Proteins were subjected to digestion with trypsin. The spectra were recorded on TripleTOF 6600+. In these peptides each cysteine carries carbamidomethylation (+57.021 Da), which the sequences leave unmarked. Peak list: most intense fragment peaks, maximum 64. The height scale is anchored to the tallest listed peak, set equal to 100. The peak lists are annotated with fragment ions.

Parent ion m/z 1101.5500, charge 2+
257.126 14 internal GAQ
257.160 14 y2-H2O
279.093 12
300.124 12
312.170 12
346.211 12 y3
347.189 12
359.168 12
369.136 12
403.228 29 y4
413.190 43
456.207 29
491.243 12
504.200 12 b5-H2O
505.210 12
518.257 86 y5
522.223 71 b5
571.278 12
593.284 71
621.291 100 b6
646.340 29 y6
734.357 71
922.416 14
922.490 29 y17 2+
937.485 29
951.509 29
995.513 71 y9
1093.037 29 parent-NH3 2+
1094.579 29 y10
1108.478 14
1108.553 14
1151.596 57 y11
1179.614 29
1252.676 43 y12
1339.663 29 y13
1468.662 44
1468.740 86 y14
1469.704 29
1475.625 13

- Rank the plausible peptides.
  SGVDYVIESTGVFTTKDGAQK
Est. probability: 0.99